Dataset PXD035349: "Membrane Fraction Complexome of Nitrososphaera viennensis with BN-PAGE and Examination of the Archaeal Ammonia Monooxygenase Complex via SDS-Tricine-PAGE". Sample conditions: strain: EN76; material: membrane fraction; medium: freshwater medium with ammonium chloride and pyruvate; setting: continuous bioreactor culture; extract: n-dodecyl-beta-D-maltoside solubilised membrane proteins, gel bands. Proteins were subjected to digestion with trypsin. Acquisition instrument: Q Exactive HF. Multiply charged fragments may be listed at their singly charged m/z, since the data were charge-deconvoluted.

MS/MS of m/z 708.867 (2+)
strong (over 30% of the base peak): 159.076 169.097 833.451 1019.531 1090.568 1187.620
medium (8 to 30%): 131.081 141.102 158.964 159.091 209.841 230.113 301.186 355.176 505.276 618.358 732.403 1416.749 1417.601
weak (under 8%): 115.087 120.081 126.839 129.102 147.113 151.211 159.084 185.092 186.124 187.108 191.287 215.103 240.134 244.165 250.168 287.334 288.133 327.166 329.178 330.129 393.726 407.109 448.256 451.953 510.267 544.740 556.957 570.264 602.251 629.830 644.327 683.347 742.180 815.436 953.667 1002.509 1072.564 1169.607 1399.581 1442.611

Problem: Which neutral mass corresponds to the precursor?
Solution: That works out to 1415.719 Da: (m/z − 1.00728) × 2.

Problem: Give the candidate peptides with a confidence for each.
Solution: SAAPAWTNIGFGPK (high, 99%)

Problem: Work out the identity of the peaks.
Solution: 120.08 imm(F), 129.10 y1-H2O, 131.08 a2, 141.10 internal AP-CO, 147.11 y1, 159.08 b2, 159.09 imm(W), 169.10 internal AP, 230.11 b3, 240.13 internal AAP, 244.17 y2, 288.13 internal WT, 301.19 y3, 327.17 b4, 355.18 internal PAW, 448.26 y4, 505.28 y5, 510.27 y9++, 570.26 internal PAWTN, 618.36 y6, 629.83 y12++, 683.35 internal PAWTNI, 732.40 y7, 815.44 y8-H2O, 833.45 y8, 1002.51 y9-NH3, 1019.53 y9, 1072.56 y10-H2O, 1090.57 y10, 1169.61 y11-H2O, 1187.62 y11

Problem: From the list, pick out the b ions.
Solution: b2, b3 and b4.